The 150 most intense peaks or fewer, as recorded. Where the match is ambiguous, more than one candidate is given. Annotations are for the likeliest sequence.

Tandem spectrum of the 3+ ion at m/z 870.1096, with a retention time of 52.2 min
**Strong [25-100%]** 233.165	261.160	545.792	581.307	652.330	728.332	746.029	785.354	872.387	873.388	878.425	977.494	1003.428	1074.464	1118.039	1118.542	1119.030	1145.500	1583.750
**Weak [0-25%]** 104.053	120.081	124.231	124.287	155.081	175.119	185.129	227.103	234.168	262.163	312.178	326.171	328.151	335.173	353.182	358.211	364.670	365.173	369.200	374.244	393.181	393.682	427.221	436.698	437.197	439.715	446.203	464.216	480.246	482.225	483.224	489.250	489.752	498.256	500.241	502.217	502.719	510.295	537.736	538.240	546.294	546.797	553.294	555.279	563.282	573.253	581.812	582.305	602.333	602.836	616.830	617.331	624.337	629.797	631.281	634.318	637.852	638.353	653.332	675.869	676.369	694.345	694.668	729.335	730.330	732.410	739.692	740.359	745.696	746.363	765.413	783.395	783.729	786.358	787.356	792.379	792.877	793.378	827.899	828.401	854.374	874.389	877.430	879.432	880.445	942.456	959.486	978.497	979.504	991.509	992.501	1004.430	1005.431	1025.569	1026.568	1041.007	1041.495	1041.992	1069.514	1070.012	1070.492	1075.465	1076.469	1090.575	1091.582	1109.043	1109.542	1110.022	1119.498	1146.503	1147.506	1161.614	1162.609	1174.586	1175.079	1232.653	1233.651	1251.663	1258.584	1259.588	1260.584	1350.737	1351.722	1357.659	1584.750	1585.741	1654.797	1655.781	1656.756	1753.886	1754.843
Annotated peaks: y1 175.119 | y2 312.178 | y3 369.200 | y4 500.241 | y5 631.281 | y6 728.332 | y6++ 364.670 | y7 785.354 | y7++ 393.181 | y8 872.387 | y8++ 436.698 | y9 1003.428 | y9++ 502.217 | y10 1074.464 | y10++ 537.736 | y11 1145.500 | y11++ 573.253 | y12 1258.584 | y12++ 629.797 | y13 1357.659 | y15 1583.750 | y15++ 792.379 | y16 1654.797 | y16++ 827.899 | y17++ 877.430 | y20++ 1041.007 | y21++ 1069.514 | y22++ 1118.039 | y22+++ 745.696 | y23++ 1174.586 | y23+++ 783.395 | b2 261.160 | b3 374.244 | b10 1025.569 | b12 1251.663 | b13 1350.737 | y8-H2O 854.374 | y22-H2O++ 1109.043 | a2 233.165 | int PG 155.081 | int LA 185.129 | int PE 227.103 | int PEV 326.171 | int PTE 328.151 | int PGPT 353.182 | int FIP 358.211 | int PTEV 427.221 | int PGPTE 482.225 | int PTEVA 498.256 | int PEVLA 510.295 | M immonium 104.053 | F immonium 120.081 | a2 13C 234.168 | b2 13C 262.163 | y6++ 13C 365.173 | y7++ 13C 393.682 | y8++ 13C 437.197 | int PGPTE 13C 483.224 | y9++ 13C 502.719 | y10++ 13C 538.240 | y6 13C 729.335 | y22+++ 13C 746.029 | y22+++ 13C2 746.363 | y23+++ 13C 783.729 | y7 13C 786.358 | y7 13C2 787.356 | y15++ 13C 792.877 | y15++ 13C2 793.378 | y16++ 13C 828.401 | y8 13C 873.388 | y8 13C2 874.389 | y9 13C 1004.430 | y9 13C2 1005.431 | b10 13C 1026.568 | y21++ 13C 1070.012 | y10 13C 1075.465 | y10 13C2 1076.469 | y22-H2O++ 13C 1109.542 | y22++ 13C 1118.542 | y11 13C 1146.503 | y11 13C2 1147.506 | y23++ 13C 1175.079 | y12 13C 1259.588 | y12 13C2 1260.584 | y15 13C 1584.750 | y15 13C2 1585.741
Hits:
- LFIPGPTEVAPEVLAAMSGPMMGHR | firm
Precursor mass error: +2.2 ppm
Backbone bonds with an ion: 20 of 24
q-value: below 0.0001
Order taken from the database: L1-F2, P6-E8, P11-E12

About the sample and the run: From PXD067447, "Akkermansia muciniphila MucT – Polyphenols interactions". Sample species: Akkermansia muciniphila ATCC BAA-835. The sample: strain: MucT (ATCC BAA-835); material: cells; medium: basal medium; treatment: vehicle control; time: 12 h. Digestion was done with trypsin. Note that the data were acquired on Orbitrap Exploris 480 with HCD fragmentation.